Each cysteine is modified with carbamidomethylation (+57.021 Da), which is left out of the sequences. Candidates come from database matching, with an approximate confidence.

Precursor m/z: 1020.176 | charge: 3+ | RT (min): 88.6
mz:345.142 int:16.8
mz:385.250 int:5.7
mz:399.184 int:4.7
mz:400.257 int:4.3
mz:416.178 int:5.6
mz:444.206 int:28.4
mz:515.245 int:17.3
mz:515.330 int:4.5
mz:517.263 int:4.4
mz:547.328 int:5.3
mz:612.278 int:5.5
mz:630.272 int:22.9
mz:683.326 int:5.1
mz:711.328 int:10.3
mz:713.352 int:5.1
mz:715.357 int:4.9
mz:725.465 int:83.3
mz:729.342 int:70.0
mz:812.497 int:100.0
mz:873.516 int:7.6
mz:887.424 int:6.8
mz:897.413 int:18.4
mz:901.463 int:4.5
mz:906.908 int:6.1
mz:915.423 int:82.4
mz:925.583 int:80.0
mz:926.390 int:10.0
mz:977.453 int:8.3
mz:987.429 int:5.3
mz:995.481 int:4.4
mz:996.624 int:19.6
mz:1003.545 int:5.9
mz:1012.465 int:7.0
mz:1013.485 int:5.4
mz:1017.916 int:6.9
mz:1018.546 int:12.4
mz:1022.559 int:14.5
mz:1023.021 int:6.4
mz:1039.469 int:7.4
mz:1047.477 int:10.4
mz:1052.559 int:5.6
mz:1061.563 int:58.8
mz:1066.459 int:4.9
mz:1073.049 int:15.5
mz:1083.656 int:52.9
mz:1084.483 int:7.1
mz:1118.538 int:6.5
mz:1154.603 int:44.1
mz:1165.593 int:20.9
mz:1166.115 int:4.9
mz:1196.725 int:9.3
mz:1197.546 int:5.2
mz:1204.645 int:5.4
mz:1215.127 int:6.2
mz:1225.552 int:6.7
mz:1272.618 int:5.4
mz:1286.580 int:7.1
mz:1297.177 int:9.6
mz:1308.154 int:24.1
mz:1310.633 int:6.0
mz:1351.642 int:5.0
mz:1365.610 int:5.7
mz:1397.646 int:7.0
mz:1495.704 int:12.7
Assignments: b4 at 345.142, b5 at 444.206, b6 at 515.245, y4 at 515.330, b7 at 630.272, b8-H2O at 711.328, y6 at 725.465, b8 at 729.342, y7 at 812.497, a9 at 887.424, b9-H2O at 897.413, b9 at 915.423, y8 at 925.583, y9 at 996.624, b10 at 1012.465, y10 at 1083.656, y21++ at 1165.593, y11 at 1196.725, y22++ at 1215.127, y24++ at 1308.154
Putative peptide: DSAAVADVWPSTSAFDGYLSALSPIQLVR and a sodium ion in place of a proton (+21.982 Da), position not fixed by the fragments (0.90)
Protein match: TBCC domain-containing protein 1 (AT9943_LOCUS13915, A0A7G2ESB1); Position in protein: 144-172; Protein's organism: Arabidopsis thaliana; Observed mass: 3057.506 Da

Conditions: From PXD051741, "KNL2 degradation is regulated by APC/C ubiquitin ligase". The sample under study is from Arabidopsis thaliana. Recorded for this sample: extract: IgG bead affinity purification, in-gel tryptic digest. The digestion used trypsin. Mass spectrometer used: maXis.